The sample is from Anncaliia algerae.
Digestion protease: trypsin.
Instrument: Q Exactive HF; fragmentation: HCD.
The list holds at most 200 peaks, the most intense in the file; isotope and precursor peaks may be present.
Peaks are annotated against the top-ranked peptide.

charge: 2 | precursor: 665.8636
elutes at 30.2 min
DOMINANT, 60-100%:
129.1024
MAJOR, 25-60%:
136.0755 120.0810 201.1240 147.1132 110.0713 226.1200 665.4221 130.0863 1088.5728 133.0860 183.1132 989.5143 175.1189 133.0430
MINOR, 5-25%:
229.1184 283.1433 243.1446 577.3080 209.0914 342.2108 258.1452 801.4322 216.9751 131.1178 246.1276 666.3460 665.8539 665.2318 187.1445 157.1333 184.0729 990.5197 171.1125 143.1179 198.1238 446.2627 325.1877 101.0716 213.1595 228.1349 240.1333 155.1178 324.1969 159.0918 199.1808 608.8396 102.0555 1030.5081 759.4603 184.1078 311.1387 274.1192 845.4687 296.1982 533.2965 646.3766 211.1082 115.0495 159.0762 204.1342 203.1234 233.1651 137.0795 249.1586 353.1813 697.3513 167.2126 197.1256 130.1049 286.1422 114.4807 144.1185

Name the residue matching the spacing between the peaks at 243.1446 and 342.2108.
The difference is 99.0662, which corresponds to valine (V), residue mass 99.0684.

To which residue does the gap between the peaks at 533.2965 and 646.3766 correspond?
The spacing of 113.0801 matches leucine or isoleucine (L/I), whose residue mass is 113.0841.

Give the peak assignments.
y1 +K 147.1132
y4 +AVE 446.2627
y5 +S 533.2965
y6 +L 646.3766
y7 +L 759.4603
y9 +DD 989.5143
y10 +V 1088.5728
y11^2 +K 608.8396
b2 +NK 243.1446
b3 +V 342.2108
y1-H2O 129.1024
y1-NH3 130.0863
y2-H2O 258.1452
b2-NH3 226.1200
b3-H2O 324.1969
b3-NH3 325.1877
immonium E 102.0555
y1-H2O 13C 130.1049
y9 13C 990.5197

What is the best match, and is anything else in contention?
NKVDDLLSAVEK
Certainty: confident

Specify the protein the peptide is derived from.
DNA-directed RNA polymerase RpoA/D/Rpb3-type domain-containing protein (H312_02663, A0A059EYD9), residues 231 to 242 (shared; other genes: 1).

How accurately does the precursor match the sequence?
The theoretical value, m/z 665.8643, yields a relative error of -1.0 ppm.